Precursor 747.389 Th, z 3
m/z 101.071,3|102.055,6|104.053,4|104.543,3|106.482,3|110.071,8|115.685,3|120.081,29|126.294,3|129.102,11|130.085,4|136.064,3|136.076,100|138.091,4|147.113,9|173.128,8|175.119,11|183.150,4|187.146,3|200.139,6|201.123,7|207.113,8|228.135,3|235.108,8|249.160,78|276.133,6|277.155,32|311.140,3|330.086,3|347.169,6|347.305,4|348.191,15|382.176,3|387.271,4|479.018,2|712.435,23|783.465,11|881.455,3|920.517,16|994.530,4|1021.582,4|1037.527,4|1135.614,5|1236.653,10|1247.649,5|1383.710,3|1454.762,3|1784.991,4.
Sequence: YIAYFQAFTNTHAPVEVLR
How sure: confident
PTMs: none | Monoisotopic mass: 2239.1426 Da | Intensity explained: 78% | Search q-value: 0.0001 | Measured neutral mass: 2239.145 Da | Order taken from the database: Y1-I2, Y4-Q6, A7-F8, P14-E16, V17-L18
Annotation: 136.076 -> immonium Y | 249.160 -> a2 | 277.155 -> b2 | 120.081 -> immonium F | 712.435 -> y6 | 920.517 -> y8 | 348.191 -> b3 | 783.465 -> y7 | 175.119 -> y1 | 1236.653 -> y11 | 207.113 -> int(AY-CO) | 235.108 -> int(AY) | 110.071 -> immonium H | 102.055 -> immonium E | 276.133 -> int(FQ) | 347.169 -> int(FQA) | 1135.614 -> y10 | 1021.582 -> y9 | 387.271 -> y3 | 1454.762 -> y13 | 382.176 -> int(AYF) | 311.140 -> int(YF) | 101.071 -> immonium Q

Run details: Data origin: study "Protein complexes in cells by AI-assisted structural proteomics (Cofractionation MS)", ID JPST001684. This sample is of Bacillus subtilis subsp. subtilis str. 168 origin. The study maps protein–protein interactions in Bacillus subtilis by combining in-cell crosslinking MS, co-fractionation MS and AlphaFold-Multimer structure prediction. In this co-fractionation dataset, lysates of cells crosslinked in vivo with DSSO and of untreated cells (three replicates each) were separated by size exclusion chromatography and fractions analysed by label-free LC-MS/MS to compare co-elution profiles. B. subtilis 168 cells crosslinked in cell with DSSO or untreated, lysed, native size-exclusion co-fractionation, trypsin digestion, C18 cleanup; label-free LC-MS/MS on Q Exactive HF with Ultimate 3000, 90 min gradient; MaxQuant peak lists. Sample conditions: strain: 168. Enzymatic digestion was performed using trypsin.